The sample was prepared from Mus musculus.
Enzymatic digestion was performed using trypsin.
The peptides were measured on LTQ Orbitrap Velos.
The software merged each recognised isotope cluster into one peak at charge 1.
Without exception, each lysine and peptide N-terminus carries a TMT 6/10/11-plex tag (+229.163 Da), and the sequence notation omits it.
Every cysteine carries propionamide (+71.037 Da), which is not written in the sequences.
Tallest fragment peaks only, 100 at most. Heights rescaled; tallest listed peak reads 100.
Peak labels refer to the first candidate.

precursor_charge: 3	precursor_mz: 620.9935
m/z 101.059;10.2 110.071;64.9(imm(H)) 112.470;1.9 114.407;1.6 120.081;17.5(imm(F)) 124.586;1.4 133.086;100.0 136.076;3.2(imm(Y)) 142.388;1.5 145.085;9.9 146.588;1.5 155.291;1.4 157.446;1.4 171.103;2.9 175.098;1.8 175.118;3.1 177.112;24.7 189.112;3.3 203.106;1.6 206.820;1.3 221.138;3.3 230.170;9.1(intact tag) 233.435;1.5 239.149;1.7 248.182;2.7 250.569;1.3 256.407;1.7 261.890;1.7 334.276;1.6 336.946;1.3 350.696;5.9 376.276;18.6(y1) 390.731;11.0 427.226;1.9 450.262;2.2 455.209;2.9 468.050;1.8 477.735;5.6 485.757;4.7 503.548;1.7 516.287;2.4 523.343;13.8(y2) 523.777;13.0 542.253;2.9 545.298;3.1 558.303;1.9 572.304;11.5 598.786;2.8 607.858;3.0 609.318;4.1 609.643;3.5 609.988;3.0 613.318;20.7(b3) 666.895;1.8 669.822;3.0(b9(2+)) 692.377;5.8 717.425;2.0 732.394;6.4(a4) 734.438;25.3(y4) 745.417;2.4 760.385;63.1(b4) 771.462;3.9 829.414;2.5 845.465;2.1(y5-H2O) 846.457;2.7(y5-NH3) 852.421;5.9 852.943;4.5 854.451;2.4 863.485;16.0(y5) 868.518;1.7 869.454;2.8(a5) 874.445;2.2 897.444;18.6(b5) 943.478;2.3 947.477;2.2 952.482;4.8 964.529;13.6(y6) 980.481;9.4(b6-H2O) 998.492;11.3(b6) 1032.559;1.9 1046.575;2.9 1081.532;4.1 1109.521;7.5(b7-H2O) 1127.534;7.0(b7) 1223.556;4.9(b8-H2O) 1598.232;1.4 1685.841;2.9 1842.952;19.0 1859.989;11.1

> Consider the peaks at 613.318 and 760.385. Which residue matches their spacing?
A residue mass of 147.068, that of phenylalanine (F), matches the observed gap of 147.067.

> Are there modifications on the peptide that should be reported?
Nope.

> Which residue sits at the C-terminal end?
K, that is, lysine.

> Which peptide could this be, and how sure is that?
GYYFHTENPFK
Assignment confidence: 0.99